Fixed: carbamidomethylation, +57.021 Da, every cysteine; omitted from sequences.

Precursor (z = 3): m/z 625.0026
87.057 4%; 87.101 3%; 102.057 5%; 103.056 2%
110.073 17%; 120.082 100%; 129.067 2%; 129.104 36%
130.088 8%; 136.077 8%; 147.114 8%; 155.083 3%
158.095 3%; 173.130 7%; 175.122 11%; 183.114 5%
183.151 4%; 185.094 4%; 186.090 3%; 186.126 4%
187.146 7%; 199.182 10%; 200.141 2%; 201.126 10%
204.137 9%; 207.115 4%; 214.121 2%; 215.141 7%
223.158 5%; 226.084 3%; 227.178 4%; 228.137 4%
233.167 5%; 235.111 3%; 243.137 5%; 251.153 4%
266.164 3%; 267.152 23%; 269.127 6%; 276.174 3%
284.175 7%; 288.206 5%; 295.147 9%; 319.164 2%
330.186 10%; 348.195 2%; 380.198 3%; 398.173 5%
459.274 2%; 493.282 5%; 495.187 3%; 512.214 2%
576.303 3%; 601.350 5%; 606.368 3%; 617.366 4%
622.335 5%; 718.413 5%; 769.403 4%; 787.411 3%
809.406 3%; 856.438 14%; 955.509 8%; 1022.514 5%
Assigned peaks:
| m/z | ion |
|---|---|
| 175.122 | y(1) |
| 288.206 | y(2) |
| 617.366 | y(5) |
| 718.413 | y(6) |
| 251.153 | b(2) |
| 380.198 | b(3) |
| 493.282 | b(4) |
| 606.368 | b(5) |
| 158.095 | y(1)-NH3 |
| 223.158 | a(2) |
| 87.057 | immonium N |
| 102.057 | immonium E |
| 110.073 | immonium H |
| 120.082 | immonium F |
Proposed peptides:
#1 HIELIASENFTSLEIR as its M+1 isotope [55%]
#2 HIELIASEN(deam)FTSLEIR [30%]
Observed mass: 1871.986 Da (M+1 peak)

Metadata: Sample organism: Borreliella burgdorferi. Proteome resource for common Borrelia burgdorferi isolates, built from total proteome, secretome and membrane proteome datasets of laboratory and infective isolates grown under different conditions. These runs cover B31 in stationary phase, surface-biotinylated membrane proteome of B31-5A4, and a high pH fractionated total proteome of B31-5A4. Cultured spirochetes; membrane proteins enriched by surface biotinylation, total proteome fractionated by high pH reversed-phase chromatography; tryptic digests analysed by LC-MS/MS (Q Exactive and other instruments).